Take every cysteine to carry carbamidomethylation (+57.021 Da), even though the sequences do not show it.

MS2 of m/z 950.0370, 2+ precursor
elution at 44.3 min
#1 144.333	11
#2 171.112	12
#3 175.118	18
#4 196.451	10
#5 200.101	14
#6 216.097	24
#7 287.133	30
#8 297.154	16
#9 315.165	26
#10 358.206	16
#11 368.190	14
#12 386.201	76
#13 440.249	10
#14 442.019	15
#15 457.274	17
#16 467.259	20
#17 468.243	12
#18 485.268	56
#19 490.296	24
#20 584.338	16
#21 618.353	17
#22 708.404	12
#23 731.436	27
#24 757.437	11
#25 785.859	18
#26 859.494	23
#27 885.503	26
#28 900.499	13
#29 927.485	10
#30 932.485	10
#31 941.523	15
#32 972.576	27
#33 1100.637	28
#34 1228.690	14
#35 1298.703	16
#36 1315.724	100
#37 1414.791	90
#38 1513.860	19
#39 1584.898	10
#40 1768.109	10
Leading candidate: VSQAVVSQQLQLQSQKK, probability 0.99
Theoretical neutral mass: 1898.0585 Da; Mass error: +0.5 ppm; Explained intensity: 85%; Bond coverage: 12 of 16; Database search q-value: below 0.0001; Protein match: Envoplakin-like (LOC115575925, A0A671U1Y1); Organism: Sparus aurata; Neutral mass: 1898.059 Da; Order not fixed by the main ion series: S2-Q3, S14-K17
Fragment ions: y_4 at 490.296; y_5 at 618.353; y_6 at 731.436; y_7 at 859.494; y_8 at 972.576; y_9 at 1100.637; y_10 at 1228.690; y_11 at 1315.724; y_12 at 1414.791; y_13 at 1513.860; y_13++ at 757.437; y_14 at 1584.898; y_16++ at 900.499; b_3 at 315.165; b_4 at 386.201; b_5 at 485.268; b_6 at 584.338; b_9 at 927.485; y_11-NH3 at 1298.703; b_3-H2O at 297.154; b_4-H2O at 368.190; b_5-H2O at 467.259; b_5-NH3 at 468.243; a_4 at 358.206; a_5 at 457.274; p-NH3++ at 941.523; int AV at 171.112; int QA at 200.101; int SQ at 216.097; int SQA at 287.133

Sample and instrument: The specimen is from Sparus aurata. Conditions of this sample: material: skin mucus; treatment: hypoxia. Digestion protease: trypsin. What were the spectra measured on? Q Exactive.